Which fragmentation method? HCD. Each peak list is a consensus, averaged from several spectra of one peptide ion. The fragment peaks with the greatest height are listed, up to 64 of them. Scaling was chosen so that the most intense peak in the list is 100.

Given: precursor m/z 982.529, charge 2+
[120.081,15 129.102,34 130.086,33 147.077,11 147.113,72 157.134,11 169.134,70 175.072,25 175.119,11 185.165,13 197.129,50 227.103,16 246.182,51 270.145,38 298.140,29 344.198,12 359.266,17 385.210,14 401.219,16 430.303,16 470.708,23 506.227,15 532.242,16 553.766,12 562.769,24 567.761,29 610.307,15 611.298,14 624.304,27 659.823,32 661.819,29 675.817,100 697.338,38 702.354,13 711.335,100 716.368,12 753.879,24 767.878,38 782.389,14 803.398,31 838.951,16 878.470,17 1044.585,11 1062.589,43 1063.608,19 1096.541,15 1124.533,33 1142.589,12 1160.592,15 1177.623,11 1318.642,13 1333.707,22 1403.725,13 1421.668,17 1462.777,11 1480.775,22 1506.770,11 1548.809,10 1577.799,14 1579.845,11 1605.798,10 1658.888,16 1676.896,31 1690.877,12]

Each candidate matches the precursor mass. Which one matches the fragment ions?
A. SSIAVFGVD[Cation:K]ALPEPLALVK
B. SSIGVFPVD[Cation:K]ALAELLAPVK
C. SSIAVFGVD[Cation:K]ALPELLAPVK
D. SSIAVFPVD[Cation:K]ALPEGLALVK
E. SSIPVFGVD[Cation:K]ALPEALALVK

Candidate E.

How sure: 99%
What each peak is:
147.113  y1
246.182  y2
270.145  b3-H2O
129.102  y1-H2O
130.086  y1-NH3
1124.533  b11
1676.896  y16
298.140  PEA internal
175.072  b2
1480.775  y14
1333.707  y13
359.266  y3
1421.668  b14
838.951  y16²⁺
1658.888  y16-H2O
430.303  y4
401.219  PVFG internal
1160.592  y11-NH3
1096.541  a11
120.081  imm F
1577.799  a16
385.210  b4
344.198  PVF internal
1177.623  y11
1579.845  y15
147.077  a2
1462.777  y14-H2O
1605.798  b16